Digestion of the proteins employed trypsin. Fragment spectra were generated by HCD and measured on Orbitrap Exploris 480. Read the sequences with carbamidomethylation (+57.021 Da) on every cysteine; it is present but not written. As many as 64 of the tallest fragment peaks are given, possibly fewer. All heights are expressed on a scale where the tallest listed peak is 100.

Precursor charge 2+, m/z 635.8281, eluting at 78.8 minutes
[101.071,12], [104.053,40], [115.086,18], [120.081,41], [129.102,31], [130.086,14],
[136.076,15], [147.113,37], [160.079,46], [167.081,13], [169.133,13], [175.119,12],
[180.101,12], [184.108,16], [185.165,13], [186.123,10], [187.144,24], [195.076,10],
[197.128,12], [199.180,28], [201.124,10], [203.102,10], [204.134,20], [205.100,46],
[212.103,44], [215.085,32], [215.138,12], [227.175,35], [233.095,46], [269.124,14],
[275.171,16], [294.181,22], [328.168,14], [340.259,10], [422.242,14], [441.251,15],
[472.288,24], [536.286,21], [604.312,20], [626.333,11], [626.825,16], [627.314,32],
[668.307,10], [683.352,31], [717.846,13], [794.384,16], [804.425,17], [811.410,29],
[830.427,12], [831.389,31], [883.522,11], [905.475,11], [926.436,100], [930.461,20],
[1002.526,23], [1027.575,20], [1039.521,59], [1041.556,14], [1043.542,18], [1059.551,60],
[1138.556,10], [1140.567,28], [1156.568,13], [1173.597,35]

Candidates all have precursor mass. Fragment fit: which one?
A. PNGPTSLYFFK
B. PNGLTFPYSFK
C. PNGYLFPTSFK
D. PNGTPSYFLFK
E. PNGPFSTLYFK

Choice A (PNGPTSLYFFK). The matched b and y ions number 11 for A, 7 for B, 7 for C, 8 for D and 8 for E.

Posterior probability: 99%
Fragment assignments: 1059.551 y9, 212.103 b2, 120.081 immonium F, 147.113 y1, 1173.597 y10, 627.314 precursor-NH3^2+, 129.102 y1-H2O, 1002.526 y8, 294.181 y2, 604.312 y4, 804.425 y6, 184.108 a2, 626.825 precursor-H2O^2+, 136.076 immonium Y, 441.251 y3, 269.124 b3, 130.086 y1-NH3, 1156.568 y10-NH3, 905.475 y7, 195.076 b2-NH3